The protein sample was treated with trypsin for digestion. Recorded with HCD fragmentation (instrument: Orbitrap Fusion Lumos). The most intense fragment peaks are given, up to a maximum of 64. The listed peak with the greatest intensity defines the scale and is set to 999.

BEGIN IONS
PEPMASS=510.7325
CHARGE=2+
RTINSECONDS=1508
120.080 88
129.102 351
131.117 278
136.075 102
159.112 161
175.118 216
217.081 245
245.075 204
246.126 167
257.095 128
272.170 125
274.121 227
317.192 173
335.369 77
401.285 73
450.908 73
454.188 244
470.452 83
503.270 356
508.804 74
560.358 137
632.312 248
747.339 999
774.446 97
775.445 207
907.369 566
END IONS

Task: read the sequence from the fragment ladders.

Precursor m/z = 510.7325, charge = 2+, neutral mass = 1019.450 Da.

y series from the C-terminal end, starting value H2O + H+ (19.018):
y1 175.118: +156.100 = R
y3 317.192: +142.074 = a mass that would fit A + A
y4 503.270: +186.078 = W
y5 632.312: +129.042 = E
y6 747.339: +115.027 = D
y7 907.369: +160.030 = C(+57.02)
Last y ion to whole peptide (MH+): 113.09 = L/I

That gives LC[Carbamidomethyl]DEW(142.074 Da)R; these steps do not settle the rest. Mass does not tell L from I, so L stands for either.

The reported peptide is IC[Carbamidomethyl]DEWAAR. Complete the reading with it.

AA accounts for the 142.074 gap (calc. 142.074).
Calculated mass 1019.449 Da; observed 1019.450 Da.

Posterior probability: 99%
Interpreted peaks: y1 175.118, y3 317.192, y4 503.270, y5 632.312, y6 747.339, y7 907.369, y7++ 454.188, b2 274.121, a2 246.126, int DE-CO 217.081, int DE 245.075